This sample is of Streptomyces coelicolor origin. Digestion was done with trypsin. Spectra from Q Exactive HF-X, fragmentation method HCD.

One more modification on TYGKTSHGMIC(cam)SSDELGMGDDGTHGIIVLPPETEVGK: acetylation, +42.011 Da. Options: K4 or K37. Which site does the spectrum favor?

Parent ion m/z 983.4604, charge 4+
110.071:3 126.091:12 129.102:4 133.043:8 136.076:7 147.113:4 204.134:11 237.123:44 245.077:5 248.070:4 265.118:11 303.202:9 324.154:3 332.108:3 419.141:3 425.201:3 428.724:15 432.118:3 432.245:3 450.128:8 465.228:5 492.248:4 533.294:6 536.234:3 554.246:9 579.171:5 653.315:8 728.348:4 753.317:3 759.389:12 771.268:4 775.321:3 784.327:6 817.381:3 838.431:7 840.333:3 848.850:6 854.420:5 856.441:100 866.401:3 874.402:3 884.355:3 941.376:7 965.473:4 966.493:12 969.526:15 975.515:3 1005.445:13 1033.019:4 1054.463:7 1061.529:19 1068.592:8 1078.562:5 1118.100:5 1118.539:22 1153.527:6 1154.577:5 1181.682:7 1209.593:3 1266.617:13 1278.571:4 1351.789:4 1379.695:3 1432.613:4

Localization to K4 is in line with y8 at 856.441, y21^2+ at 1061.529 and b10 at 1118.539; localization to K37 is not. Position of the modification: K4. Written out: TYGK(ac)TSHGMIC(cam)SSDELGMGDDGTHGIIVLPPETEVGK.

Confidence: 99%
Interpreted peaks:
- y8, 856.441
- a2, 237.123
- b10, 1118.539
- y21^2+, 1061.529
- y8^2+, 428.724
- y9, 969.526
- b9, 1005.445
- y7, 759.389
- immonium K(ac)-NH3, 126.091
- y2, 204.134
- b2, 265.118
- y3, 303.202
- int(PPETE), 554.246
- int(PPETEV), 653.315
- immonium C(cam), 133.043
- y10, 1068.592
- int(C(cam)SSD), 450.128
- y11, 1181.682
- immonium Y, 136.076
- y8-H2O, 838.431
- b14^2+, 784.327
- y5, 533.294
- b15^2+, 848.850
- int(DE), 245.077
- y20^2+, 1033.019
- y1-H2O, 129.102
- b4, 492.248
- b11, 1278.571
- y1, 147.113
- int(C(cam)S), 248.070
- y13, 1351.789
- immonium H, 110.071
- b8, 874.402
- b7, 817.381
- int(PPE), 324.154
- int(SDE), 332.108
- y4, 432.245
- int(PPET), 425.201
- int(SSDE), 419.141
- b15-NH3^2+, 840.333
- b14-H2O^2+, 775.321